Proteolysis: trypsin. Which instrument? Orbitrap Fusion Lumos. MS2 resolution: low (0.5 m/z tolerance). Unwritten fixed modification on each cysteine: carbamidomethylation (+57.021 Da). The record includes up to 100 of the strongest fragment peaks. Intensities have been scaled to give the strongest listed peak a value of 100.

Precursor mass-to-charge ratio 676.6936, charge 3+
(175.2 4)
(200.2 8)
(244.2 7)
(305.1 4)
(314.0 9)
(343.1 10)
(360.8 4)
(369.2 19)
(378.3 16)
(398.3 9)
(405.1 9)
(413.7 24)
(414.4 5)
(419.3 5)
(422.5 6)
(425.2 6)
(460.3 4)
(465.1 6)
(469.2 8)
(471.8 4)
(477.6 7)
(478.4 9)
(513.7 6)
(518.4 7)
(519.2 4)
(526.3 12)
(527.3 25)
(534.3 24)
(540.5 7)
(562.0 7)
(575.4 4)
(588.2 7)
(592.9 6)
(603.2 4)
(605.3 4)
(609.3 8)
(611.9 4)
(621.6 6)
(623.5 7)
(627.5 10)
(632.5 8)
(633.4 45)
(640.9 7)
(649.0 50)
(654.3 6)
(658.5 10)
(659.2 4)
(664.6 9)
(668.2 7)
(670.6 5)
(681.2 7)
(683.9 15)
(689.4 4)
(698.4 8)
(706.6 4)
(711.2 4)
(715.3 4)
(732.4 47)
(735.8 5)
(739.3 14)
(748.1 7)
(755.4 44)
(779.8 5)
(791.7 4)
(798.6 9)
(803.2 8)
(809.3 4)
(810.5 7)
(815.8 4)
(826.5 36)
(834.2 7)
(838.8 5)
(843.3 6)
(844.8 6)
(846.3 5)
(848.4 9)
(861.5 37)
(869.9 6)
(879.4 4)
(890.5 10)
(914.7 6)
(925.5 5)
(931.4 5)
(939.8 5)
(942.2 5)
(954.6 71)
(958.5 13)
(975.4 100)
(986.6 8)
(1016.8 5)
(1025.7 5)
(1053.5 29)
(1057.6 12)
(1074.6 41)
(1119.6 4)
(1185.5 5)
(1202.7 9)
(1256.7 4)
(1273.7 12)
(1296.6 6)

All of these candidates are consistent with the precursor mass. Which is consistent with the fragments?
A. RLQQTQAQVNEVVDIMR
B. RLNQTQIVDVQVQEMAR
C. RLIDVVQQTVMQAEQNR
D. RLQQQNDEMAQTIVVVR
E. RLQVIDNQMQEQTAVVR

Option A, RLQQTQAQVNEVVDIMR. Match counts for b and y ions: 27 for A, 7 for B, 6 for C, 6 for D and 3 for E.

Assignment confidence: very strong, 99%
Interpreted peaks:
mz,ion
175.2,y1
419.3,y3
534.3,y4
633.4,y5
732.4,y6
861.5,y7
975.4,y8
1074.6,y9
1202.7,y10
1273.7,y11
398.3,b3
526.3,b4
627.5,b5
755.4,b6
378.3,b6^2
826.5,b7
413.7,b7^2
954.6,b8
1053.5,b9
527.3,b9^2
1296.6,b11
649.0,b11^2
698.4,b12^2
748.1,b13^2
958.5,y8-NH3
1057.6,y9-NH3
609.3,b5-H2O
798.6,a7